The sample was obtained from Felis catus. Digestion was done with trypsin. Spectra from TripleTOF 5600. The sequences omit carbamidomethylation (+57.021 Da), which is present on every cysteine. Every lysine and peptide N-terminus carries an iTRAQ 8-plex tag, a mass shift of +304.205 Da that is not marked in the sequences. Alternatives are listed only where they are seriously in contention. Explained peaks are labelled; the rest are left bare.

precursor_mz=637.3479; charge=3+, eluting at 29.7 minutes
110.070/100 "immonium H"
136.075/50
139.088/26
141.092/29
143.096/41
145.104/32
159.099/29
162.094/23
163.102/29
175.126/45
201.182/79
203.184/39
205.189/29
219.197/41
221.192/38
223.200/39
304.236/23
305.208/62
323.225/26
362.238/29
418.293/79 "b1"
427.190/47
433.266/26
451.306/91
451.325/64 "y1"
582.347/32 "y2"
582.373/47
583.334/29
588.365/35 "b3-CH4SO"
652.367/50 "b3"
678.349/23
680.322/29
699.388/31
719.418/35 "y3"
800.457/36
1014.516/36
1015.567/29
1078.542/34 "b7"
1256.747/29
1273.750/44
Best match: ISM[+15.9949]PDVDLHMK (confident, 99%)
Precursor error: -2.3 ppm | Bonds covered: 6 of 10 | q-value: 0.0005 | Protein match: AHNAK nucleoprotein (AHNAK, A0ABI8ARF9) | Protein positions: 867-877